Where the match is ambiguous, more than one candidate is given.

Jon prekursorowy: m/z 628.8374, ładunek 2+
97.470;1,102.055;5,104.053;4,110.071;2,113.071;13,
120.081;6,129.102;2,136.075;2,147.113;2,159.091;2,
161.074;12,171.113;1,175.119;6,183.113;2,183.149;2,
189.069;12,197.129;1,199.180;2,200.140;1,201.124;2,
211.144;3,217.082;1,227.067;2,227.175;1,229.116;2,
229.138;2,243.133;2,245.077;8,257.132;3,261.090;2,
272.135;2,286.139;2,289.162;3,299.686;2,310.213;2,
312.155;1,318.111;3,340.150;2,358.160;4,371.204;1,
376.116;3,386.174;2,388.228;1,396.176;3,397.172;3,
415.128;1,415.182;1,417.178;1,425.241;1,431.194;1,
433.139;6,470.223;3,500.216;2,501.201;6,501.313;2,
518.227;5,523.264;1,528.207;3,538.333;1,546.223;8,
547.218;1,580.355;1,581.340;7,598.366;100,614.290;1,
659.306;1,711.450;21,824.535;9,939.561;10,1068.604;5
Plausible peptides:
- GMEDLIPLVNR (99%)
Modifications: none | Calculated monoisotopic mass: 1255.6595 Da | Precursor error: +0.6 ppm | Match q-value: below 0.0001 | Species: Mus musculus | Measured neutral mass: 1255.660 Da | Residues the ladder does not order: G1-M2
Explained peaks:
immonium E	102.055
immonium M	104.053
a2	161.074
y1	175.119
IP-CO internal	183.149
b2	189.069
LI-CO internal	199.180
DL-CO internal	201.124
IP internal	211.144
ED-CO internal	217.082
ED-H2O internal	227.067
LI internal	227.175
DL internal	229.116
ED internal	245.077
ME internal	261.090
y2-NH3	272.135
y2	289.162
y5 2+	299.686
PLV internal	310.213
b3	318.111
EDL-H2O internal	340.150
EDL internal	358.160
y3-NH3	371.204
MED internal	376.116
y3	388.228
b4-H2O	415.128
b4	433.139
y4	501.313
a5	518.227
b5-H2O	528.207
b5	546.223
y5-NH3	581.340
y5	598.366
b6	659.306
y6	711.450
y7	824.535
y8	939.561
y9	1068.604

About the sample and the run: The sample derives from Mus musculus. Conditions of this sample: genotype: wild type. Proteolysis was carried out with trypsin. Fragmentation by HCD; spectra measured on Q Exactive Plus.